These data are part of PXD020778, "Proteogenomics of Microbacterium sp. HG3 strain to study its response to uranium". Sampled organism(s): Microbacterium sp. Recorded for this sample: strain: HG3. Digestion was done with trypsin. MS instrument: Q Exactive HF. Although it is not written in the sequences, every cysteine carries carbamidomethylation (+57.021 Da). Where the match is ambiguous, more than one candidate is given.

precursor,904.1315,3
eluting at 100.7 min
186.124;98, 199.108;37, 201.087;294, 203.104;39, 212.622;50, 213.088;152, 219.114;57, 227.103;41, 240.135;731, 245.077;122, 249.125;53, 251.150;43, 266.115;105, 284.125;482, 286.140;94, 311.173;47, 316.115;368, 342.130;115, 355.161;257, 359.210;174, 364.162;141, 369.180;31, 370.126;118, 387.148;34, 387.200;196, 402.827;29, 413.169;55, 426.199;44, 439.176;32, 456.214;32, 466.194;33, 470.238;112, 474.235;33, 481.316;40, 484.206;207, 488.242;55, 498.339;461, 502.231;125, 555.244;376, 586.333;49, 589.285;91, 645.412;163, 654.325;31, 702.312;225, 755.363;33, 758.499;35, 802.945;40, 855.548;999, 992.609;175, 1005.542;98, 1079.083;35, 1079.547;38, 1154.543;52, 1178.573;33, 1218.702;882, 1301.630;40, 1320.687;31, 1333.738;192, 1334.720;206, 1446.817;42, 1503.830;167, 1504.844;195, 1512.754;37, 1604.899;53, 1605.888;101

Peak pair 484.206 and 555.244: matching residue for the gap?
Difference 71.038, in line with alanine (A) (residue mass 71.037).

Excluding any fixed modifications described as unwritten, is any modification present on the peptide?
The answer is no.

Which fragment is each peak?
| m/z | ion |
|---|---|
| 498.34 | y4 |
| 645.41 | y5 |
| 758.50 | y6 |
| 855.55 | y7 |
| 992.61 | y8 |
| 1218.70 | y10 |
| 1333.74 | y11 |
| 1446.82 | y12 |
| 1503.83 | y13 |
| 1604.90 | y14 |
| 802.95 | y14²⁺ |
| 201.09 | b2 |
| 316.12 | b3 |
| 413.17 | b4 |
| 484.21 | b5 |
| 555.24 | b6 |
| 702.31 | b7 |
| 481.32 | y4-NH3 |
| 466.19 | b5-H2O |
| 456.21 | a5 |
| 199.11 | internal PE-CO |
| 203.10 | internal TT |
| 213.09 | internal DP |
| 219.11 | internal AF |
| 227.10 | internal PE |
| 240.14 | internal PAA |
| 245.08 | internal ED |
| 249.13 | internal FT |
| 284.13 | internal DPA |
| 286.14 | internal GLD |
| 342.13 | internal EDP |
| 355.16 | internal DPAA |
| 364.16 | internal PEH |
| 1504.84 | y13+i |

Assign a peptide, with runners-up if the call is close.
AEDPAAFTTTTTGLDPEHPLFPLIR [99%]

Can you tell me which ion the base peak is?
That's y7 at m/z 855.548, in other words the last 7 residues (PLFPLIR), charge 1+.

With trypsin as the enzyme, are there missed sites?
The peptide contains none.

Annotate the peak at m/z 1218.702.
Peak at m/z 1218.702, assigned y10: the last 10 residues (PEHPLFPLIR), charge 1+.